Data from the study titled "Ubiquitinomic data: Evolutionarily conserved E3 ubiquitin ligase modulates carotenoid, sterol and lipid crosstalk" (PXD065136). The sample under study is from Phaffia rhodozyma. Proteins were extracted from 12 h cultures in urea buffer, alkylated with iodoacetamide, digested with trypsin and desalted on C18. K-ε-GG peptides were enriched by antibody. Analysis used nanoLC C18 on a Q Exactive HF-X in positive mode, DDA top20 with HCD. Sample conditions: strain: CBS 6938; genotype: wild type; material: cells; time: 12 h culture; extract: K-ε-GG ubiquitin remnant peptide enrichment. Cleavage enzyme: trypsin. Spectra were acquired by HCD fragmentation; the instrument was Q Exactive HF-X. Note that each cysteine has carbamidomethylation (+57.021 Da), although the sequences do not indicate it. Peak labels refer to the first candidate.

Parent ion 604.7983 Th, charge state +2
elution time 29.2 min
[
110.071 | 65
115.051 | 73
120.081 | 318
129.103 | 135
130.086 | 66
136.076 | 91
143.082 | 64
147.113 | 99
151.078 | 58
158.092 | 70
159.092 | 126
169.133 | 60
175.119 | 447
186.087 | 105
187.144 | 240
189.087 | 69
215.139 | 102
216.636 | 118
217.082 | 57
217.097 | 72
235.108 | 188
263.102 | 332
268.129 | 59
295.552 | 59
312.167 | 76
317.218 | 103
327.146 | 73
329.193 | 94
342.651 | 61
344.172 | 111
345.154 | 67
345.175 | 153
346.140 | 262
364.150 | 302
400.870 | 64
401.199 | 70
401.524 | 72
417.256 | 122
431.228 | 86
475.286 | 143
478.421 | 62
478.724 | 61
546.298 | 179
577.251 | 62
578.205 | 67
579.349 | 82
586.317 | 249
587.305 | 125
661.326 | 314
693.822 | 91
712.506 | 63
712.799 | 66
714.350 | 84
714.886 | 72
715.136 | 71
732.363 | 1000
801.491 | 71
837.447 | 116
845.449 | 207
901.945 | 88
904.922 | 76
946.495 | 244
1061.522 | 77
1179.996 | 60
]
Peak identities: 175.12 [y(1) +R], 417.26 [y(2) +K(gg)], 546.30 [y(3) +E], 661.33 [y(4) +D], 732.36 [y(5) +A], 845.45 [y(6) +I], 946.50 [y(7) +T], 1061.52 [y(8) +D], 263.10 [b(2) +FD], 364.15 [b(3) +T], 158.09 [y(1)-NH3], 714.35 [y(5)-H2O], 346.14 [b(3)-H2O], 235.11 [a(2)], 187.14 [internal TI-CO], 189.09 [internal DT-CO], 215.14 [internal TI], 217.08 [internal DT], 120.08 [immonium F]
Best candidate: FDTIADEK(gg)R (confidence 0.99)
PTMs: a diglycine remnant of ubiquitin on K8
Elemental formula: C51H81N15O19
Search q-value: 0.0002
From protein: Calcium-transporting atpase 3 (A0A0F7SG58)
Taxon: Phaffia rhodozyma
Precursor neutral mass: 1207.582 Da
Order not fixed by the main ion series: none